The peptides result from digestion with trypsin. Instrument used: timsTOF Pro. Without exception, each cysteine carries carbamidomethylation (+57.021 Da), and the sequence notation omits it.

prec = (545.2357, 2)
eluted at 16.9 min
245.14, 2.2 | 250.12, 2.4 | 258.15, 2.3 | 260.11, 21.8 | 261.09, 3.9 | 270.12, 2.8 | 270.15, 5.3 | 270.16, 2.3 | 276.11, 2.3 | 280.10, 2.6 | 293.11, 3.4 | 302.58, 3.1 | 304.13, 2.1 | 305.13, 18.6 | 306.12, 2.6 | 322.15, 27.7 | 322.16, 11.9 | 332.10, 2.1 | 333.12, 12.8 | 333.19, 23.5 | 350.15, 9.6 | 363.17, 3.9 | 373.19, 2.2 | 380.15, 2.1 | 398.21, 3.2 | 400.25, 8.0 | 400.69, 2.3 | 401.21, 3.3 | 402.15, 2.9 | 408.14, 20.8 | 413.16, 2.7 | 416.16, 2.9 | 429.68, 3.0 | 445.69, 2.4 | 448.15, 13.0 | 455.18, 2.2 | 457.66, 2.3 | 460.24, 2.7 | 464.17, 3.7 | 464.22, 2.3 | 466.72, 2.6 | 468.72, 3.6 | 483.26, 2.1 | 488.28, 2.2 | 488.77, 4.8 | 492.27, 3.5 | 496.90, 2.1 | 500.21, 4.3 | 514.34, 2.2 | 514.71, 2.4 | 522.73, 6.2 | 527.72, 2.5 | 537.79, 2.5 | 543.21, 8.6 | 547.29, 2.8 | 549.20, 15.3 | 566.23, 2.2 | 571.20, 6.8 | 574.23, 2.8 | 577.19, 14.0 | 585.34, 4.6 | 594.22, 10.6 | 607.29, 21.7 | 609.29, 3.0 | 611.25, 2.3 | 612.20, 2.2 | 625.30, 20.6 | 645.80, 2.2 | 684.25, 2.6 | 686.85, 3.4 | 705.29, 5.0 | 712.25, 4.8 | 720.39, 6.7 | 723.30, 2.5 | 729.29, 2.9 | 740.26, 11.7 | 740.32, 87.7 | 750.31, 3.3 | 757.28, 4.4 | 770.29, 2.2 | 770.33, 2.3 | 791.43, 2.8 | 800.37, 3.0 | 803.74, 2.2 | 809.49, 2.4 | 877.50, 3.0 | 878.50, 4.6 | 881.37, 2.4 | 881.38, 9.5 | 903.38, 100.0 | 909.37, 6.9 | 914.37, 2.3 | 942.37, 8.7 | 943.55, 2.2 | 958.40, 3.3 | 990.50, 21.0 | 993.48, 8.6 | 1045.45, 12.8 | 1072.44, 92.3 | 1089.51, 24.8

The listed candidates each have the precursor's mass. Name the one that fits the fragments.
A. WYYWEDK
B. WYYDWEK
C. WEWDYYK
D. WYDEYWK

Candidate D. Matched b and y ion counts: 3 for A, 3 for B, 1 for C and 7 for D.

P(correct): 0.90
Peak assignments:
333.19 y2 +WK
625.30 y4 +EY
740.32 y5 +D
903.38 y6 +Y
350.15 b2 +WY
594.22 b4 +DE
757.28 b5 +Y
607.29 y4-H2O
723.30 y5-NH3
322.16 a2
566.23 a4
729.29 a5
408.14 int. YDE
571.20 int. YDEY